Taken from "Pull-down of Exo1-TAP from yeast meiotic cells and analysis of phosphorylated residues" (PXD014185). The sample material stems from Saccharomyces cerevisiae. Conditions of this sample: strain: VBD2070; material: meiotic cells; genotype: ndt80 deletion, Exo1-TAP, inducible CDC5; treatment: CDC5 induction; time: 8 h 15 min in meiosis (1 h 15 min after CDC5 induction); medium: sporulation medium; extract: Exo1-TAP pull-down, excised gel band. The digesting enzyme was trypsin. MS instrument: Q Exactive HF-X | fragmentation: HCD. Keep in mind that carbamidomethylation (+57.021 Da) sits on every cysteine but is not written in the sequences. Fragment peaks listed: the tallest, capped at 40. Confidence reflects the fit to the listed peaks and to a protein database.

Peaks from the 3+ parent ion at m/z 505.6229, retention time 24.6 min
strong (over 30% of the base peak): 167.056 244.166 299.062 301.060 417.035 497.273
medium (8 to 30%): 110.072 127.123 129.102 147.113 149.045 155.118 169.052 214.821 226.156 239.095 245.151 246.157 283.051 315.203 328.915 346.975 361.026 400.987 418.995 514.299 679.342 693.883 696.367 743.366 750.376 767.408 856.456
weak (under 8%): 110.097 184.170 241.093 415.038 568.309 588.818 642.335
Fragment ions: 642.335 [y6], 588.818 [y12++], 693.883 [y14++ +PI], 226.156 [b2 +KP], 110.072 [Imm-H]
Suggested sequence: KPIGGHVLAHASATR
Estimated confidence: 90%
Chemical formula: C66H111N23O18; Theoretical neutral mass: 1513.8477 Da; Error: -0.6 ppm; Share of listed intensity explained: 6%; Bond coverage: 4 of 14; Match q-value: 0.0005; From protein: Meiotic recombination protein DMC1 (DMC1, P25453); Residues: 280-294; Species: Saccharomyces cerevisiae; Measured neutral mass: 1513.847 Da; Residues whose order the peaks leave open: G4-A9, H10-R15